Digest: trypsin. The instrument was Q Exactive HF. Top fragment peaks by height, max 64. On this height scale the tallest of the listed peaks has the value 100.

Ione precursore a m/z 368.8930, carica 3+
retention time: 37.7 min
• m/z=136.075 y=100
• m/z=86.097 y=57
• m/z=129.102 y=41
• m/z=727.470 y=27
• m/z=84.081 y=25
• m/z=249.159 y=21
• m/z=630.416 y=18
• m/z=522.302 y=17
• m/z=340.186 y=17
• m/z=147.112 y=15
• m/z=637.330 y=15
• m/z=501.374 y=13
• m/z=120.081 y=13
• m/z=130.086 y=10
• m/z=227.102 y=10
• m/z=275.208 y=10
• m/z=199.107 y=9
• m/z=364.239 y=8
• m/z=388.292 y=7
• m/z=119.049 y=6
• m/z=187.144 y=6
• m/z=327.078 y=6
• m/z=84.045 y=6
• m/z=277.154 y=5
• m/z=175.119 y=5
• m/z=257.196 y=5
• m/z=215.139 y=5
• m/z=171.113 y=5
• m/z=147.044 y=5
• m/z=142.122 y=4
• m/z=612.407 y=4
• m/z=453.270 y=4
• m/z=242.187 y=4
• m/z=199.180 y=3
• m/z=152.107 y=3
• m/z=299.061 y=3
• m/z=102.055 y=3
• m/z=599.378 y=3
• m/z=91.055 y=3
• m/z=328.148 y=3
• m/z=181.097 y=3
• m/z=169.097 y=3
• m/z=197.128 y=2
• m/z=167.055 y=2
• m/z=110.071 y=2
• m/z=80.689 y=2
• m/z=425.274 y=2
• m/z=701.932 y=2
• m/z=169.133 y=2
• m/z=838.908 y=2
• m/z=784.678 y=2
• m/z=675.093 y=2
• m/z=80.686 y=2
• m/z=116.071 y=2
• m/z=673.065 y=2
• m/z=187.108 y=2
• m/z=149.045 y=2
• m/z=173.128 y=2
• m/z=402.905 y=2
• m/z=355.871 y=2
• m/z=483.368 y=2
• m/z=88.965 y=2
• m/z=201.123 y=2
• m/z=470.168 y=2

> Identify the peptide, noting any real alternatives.
YLTPEIIKK [confident]

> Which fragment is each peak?
84.045 (immonium E-H2O) | 84.081 (immonium K-NH3) | 86.097 (immonium L/I) | 102.055 (immonium E) | 129.102 (y1-H2O) | 130.086 (y1-NH3) | 136.075 (immonium Y) | 147.112 (y1) | 171.113 (internal TP-CO) | 181.097 (internal TP-H2O) | 187.144 (internal LT-CO) | 197.128 (internal LT-H2O) | 199.107 (internal TP) | 215.139 (internal LT) | 227.102 (internal PE) | 242.187 (internal IK) | 249.159 (a2) | 257.196 (y2-H2O) | 275.208 (y2) | 277.154 (b2) | 328.148 (internal TPE) | 340.186 (internal PEI) | 364.239 (y6^2) | 388.292 (y3) | 453.270 (internal PEII) | 483.368 (y4-H2O) | 501.374 (y4) | 612.407 (y5-H2O) | 630.416 (y5) | 727.470 (y6)

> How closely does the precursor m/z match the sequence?
The theoretical m/z is 368.8936, which gives an error of -1.7 ppm.

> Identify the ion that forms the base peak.
The peak at m/z 136.075 comes from immonium Y, that is, the immonium ion of tyrosine.

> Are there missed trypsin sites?
Uncut after K8; total 1.

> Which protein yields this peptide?
Taurocyamine kinase (Smp_194770, P16641), residues 419 to 427 (shared; other genes: 1).